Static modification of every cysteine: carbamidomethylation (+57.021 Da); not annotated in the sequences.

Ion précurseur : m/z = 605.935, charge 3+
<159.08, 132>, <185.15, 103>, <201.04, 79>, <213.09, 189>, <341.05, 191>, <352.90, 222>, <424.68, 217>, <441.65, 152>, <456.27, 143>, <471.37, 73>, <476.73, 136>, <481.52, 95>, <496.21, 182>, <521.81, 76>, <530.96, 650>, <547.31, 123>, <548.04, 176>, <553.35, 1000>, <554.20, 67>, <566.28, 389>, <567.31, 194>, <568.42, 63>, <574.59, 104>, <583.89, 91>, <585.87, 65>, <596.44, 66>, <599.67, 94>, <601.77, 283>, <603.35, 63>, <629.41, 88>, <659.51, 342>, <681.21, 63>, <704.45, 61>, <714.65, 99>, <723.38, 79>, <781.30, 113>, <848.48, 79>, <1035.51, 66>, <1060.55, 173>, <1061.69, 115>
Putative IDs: {"GTPDQN[Deamidated]AAPDGSHASYAR": "95%"}
Mods: deamidation on N6
Calculated mass: 1814.7820 Da
Backbone bonds with an ion: 10 of 17
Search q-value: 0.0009
Precursor neutral mass: 1814.783 Da
Stretches of unproven order: G1-T2, P9-D10, G11-S12, H13-A14, S15-R18
Peak annotations: 159.08 -> b2, 352.90 -> y6 2+, 424.68 -> y8 2+, 471.37 -> a5, 496.21 -> y4, 521.81 -> y10-H2O 2+, 530.96 -> y10 2+, 553.35 -> y16 3+, 566.28 -> y11 2+, 596.44 -> b6-H2O, 601.77 -> y12 2+, 659.51 -> y13 2+, 723.38 -> y14 2+, 781.30 -> y15 2+, 848.48 -> y8, 1060.55 -> y10, 1061.69 -> y10 M+1

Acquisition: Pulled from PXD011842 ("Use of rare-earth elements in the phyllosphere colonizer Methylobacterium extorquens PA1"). This one is from Methylorubrum extorquens PA1. Sample details: strain: PA1; material: bacterial cells. The digestion used trypsin. The instrument in this experiment was Orbitrap Fusion; ions were fragmented by HCD. Low-resolution MS/MS; allow 0.5 m/z on fragment masses.